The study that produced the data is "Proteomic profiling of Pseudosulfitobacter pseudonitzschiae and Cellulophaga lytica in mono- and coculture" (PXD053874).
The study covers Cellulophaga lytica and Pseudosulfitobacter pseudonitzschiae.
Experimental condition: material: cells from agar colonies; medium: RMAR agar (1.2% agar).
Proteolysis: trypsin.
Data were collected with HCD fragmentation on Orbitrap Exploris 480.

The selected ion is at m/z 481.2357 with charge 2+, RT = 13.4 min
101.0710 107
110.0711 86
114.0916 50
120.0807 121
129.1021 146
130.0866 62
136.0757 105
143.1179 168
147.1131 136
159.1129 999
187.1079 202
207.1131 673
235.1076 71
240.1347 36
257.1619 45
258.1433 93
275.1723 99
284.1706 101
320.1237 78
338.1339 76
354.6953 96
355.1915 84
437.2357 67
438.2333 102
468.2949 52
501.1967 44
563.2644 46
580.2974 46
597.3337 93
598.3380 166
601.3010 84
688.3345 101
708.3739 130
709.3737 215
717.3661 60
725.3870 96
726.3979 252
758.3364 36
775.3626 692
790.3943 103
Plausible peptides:
1. SVSSYYQK (confident, 99%)
Modifications: none
Chemical formula: C43H64N10O15
Calculated monoisotopic mass: 960.4553 Da
Error: +1.6 ppm
Backbone bonds with an ion: 6 of 7
Source protein: TonB-dependent receptor plug (Celly_2141, F0REY7)
Residues: 574-581
Observed mass: 960.457 Da
Stretches of unproven order: S1-V2
Labelled peaks:
101.0710  immonium Q
129.1021  y1-H2O
130.0866  y1-NH3
136.0757  immonium Y
147.1131  y1
159.1129  a2
187.1079  b2
257.1619  y2-H2O
258.1433  y2-NH3
275.1723  y2
320.1237  int(SSY-H2O)
338.1339  int(SSY)
438.2333  y3
501.1967  int(SSYY)
601.3010  y4
688.3345  y5
758.3364  y6-NH3
775.3626  y6